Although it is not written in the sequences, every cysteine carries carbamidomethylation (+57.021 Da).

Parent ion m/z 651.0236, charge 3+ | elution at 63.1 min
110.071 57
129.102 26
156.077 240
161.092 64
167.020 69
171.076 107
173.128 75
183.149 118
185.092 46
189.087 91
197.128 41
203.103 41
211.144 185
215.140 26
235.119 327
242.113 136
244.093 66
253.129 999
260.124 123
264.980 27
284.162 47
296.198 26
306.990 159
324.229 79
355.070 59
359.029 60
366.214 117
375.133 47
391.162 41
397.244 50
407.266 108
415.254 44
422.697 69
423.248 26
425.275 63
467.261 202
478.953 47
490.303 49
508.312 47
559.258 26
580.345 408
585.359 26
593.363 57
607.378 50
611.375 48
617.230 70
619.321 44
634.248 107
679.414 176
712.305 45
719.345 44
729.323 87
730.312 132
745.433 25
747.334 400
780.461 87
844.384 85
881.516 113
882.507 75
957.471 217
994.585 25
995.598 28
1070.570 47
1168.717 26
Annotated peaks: 156.077 y1 +H; 253.129 y2 +P; 366.214 y3 +L; 467.261 y4 +T; 580.345 y5 +I; 679.414 y6 +V; 780.461 y7 +T; 881.516 y8 +T; 994.585 y9 +I; 189.087 b2 +TS; 260.124 b3 +A; 391.162 b4 +M; 634.248 b6 +EN; 747.334 b7 +I; 844.384 b8 +P; 957.471 b9 +I; 235.119 y2-18; 171.076 b2-18; 242.113 b3-18; 729.323 b7-18; 730.312 b7-17; 161.092 a2; 183.149 int. IP-28; 185.092 int. TT-18; 197.128 int. IT-18; 203.103 int. TT; 211.144 int. IP; 215.140 int. IT; 244.093 int. EN; 324.229 int. IPI; 375.133 int. MEN; 415.254 int. ITTV; 425.275 int. PIIT; 110.071 immonium H
Peptide matches:
1) TSAMENIPIITTVITLPH, 0.99
Precursor error: -0.3 ppm
Cleavages seen: 15 of 17
From protein: Trafficking protein particle complex subunit 11 (TRAPPC11, Q7Z392)
Position in protein: 989-1006
Order not shown by the fragments: T1-S2, E5-N6

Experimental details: Sample organism: Homo sapiens. Fragment ions were generated by HCD.